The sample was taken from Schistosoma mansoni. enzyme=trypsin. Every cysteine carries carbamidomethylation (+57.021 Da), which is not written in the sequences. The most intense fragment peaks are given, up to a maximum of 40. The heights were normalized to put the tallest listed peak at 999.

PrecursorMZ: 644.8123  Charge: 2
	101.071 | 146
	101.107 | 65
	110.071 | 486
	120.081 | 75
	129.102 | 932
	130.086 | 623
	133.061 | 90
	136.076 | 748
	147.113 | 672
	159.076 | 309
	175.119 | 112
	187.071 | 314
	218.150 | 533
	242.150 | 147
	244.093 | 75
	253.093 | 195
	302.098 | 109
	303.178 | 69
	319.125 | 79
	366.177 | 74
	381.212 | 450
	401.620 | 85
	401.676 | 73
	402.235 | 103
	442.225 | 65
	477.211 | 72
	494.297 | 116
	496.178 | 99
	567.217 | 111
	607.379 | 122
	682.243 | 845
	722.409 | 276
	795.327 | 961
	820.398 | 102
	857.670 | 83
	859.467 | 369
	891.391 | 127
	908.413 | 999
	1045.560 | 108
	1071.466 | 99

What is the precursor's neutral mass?
1287.610 Da, obtained as 2 × (m/z − 1.00728).

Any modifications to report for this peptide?
No, none to report.

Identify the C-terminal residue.
Lysine (K).

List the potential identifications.
DADQHDILYAK
Est. probability: 99%

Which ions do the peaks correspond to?
101.071 Imm-Q | 101.107 Imm-K | 110.071 Imm-H | 129.102 y(1)-18 | 130.086 y(1)-17 | 136.076 Imm-Y | 147.113 y(1) | 159.076 a(2) | 187.071 b(2) | 218.150 y(2) | 244.093 int. DQ | 253.093 int. HD | 302.098 b(3) | 366.177 int. HDI | 381.212 y(3) | 494.297 y(4) | 496.178 int. DQHD | 567.217 b(5) | 607.379 y(5) | 682.243 b(6) | 722.409 y(6) | 795.327 b(7) | 859.467 y(7) | 891.391 b(8)-17 | 908.413 b(8) | 1071.466 b(9)

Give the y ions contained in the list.
y1, y2, y3, y4, y5, y6 and y7.